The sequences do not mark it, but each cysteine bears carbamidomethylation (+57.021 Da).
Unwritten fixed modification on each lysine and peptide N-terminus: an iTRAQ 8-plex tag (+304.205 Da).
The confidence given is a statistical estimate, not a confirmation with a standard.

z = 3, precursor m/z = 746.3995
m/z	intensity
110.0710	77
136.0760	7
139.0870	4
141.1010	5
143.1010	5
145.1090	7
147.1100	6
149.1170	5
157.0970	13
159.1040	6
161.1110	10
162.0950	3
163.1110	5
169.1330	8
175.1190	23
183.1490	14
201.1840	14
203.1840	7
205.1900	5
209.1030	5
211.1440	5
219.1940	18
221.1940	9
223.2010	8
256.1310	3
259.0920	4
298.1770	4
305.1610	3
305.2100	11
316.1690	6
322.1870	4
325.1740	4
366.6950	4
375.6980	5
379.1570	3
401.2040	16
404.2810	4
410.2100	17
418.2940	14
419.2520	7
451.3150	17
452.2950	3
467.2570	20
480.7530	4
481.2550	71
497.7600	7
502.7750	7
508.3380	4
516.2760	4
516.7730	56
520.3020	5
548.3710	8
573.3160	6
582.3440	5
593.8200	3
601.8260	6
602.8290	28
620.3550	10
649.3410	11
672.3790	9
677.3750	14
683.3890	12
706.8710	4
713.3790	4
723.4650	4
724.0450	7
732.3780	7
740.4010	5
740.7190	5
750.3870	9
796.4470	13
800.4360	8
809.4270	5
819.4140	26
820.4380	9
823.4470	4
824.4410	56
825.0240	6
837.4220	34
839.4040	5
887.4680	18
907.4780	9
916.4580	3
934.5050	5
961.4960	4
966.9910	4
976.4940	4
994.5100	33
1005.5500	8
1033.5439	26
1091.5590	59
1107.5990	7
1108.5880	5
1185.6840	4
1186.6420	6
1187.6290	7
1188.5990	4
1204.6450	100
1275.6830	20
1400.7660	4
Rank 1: NTETSPVPISSHTFLFR, probability 99%
Theoretical neutral mass: 2236.1795 Da
Error: -1.3 ppm
Share of listed intensity explained: 41%
Backbone bonds with an ion: 14 of 16
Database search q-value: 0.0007
Source protein: AB hydrolase-1 domain-containing protein (PTTT1_LOCUS39903, A0A8J9TUA0)
Position in protein: 38-54
Precursor neutral mass: 2236.177 Da
Stretches of unproven order: P6-V7, F14-L15
Peak assignments: imm(H) = 110.0710, y1 = 175.1190, int. PIS = 298.1770, y2-NH3 = 305.1610, tag ion = 305.2100, y2 = 322.1870, b1 = 419.2520, y8^2 = 497.7600, b2 = 520.3020, y4 = 582.3440, y10-H2O^2 = 593.8200, y10^2 = 602.8290, b3 = 649.3410, y5 = 683.3890, b4-H2O = 732.3780, precursor-H2O^3 = 740.4010, precursor-NH3^3 = 740.7190, b4 = 750.3870, a5 = 809.4270, b5-H2O = 819.4140, y6 = 820.4380, b5 = 837.4220, y7 = 907.4780, b6-H2O = 916.4580, y8-H2O = 976.4940, y8 = 994.5100, a7 = 1005.5500, b7 = 1033.5439, y9 = 1107.5990, y10-H2O = 1186.6420, y10-NH3 = 1187.6290, y10 = 1204.6450, y12 = 1400.7660

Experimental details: Material from Phaeodactylum tricornutum was analysed. Sample details: material: cells. Digestion protease: trypsin. Spectra were acquired on LTQ Orbitrap Velos.